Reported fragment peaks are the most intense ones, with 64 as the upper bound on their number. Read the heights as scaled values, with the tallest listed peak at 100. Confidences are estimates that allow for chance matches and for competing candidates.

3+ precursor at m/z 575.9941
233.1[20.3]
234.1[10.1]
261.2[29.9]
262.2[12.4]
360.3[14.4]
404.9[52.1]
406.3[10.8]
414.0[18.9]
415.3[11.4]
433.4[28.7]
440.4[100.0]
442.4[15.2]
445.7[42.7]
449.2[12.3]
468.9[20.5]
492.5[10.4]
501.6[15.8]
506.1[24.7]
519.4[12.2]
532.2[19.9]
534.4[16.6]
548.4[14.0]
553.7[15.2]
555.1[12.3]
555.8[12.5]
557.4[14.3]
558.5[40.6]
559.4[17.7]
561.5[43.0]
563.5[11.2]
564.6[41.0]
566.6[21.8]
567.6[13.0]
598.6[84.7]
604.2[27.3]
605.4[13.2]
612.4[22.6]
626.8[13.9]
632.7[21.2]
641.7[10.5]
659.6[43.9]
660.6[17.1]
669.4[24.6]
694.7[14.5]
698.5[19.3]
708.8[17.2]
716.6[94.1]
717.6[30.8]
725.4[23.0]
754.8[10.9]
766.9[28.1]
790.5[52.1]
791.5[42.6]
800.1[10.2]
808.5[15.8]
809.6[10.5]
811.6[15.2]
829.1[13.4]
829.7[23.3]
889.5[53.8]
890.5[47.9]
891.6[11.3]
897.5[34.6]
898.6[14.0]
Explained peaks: -
Proposed sequence: no confident match
Precursor neutral mass: 1724.960 Da

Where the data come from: Sample source (organism): Mus musculus. The peptides come from proteins digested with trypsin. For these measurements the instrument was LTQ Orbitrap Elite and fragmentation was done by CID. Low-resolution MS/MS; allow 0.5 m/z on fragment masses.